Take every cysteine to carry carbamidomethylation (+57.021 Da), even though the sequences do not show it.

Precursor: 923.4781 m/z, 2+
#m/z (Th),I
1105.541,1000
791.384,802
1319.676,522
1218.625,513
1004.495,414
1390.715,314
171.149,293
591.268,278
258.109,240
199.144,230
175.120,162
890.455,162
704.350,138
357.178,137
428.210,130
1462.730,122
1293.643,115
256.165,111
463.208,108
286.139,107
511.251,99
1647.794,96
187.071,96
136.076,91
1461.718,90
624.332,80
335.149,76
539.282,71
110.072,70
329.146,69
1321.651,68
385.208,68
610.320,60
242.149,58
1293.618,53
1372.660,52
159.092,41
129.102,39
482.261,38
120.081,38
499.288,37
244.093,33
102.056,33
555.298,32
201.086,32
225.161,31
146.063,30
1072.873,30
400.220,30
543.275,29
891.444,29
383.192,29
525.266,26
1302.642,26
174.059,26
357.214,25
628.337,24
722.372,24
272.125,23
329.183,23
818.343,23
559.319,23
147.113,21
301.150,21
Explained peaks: 175.120 = y1, 335.149 = y2, 463.208 = y3, 591.268 = y4, 704.350 = y5, 791.384 = y6, 890.455 = y7, 1004.495 = y8, 1105.541 = y9, 1218.625 = y10, 1319.676 = y11, 1390.715 = y12, 199.144 = b2, 256.165 = b3, 385.208 = b4, 628.337 = b7, 1302.642 = y11-NH3, 722.372 = y13-H2O++, 610.320 = b7-H2O, 171.149 = a2, 357.214 = a4, 187.071 = internal-GE, 201.086 = internal-EA, 242.149 = internal-LQ, 258.109 = internal-GEA, 272.125 = internal-EAA, 286.139 = internal-VGE, 301.150 = internal-NVS, 329.146 = internal-GEAA, 329.183 = internal-LTN, 357.178 = internal-VGEA, 102.056 = immonium E
Interpretation: VVGEAATLTNVSLQQCR
Chance of being right: 99%
Mods: only the fixed ones
Calculated mass: 1844.9414 Da
Precursor mass error: +0.1 ppm
Intensity explained: 78%
Backbone bonds with an ion: 15 of 16
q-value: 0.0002
Source protein: Leucine-rich repeat protein (LRRP) (Tb11.46.0011, Q386W3)
Order not fixed by the main ion series: none

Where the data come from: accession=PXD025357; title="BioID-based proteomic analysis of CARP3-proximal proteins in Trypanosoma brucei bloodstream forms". Organism(s): Trypanosoma brucei. Experimental condition: material: cells; time: bloodstream form. The proteins were cleaved with trypsin. Source instrument: Q Exactive. Processing: isotope clusters collapsed and converted to charge 1; other peaks left as measured.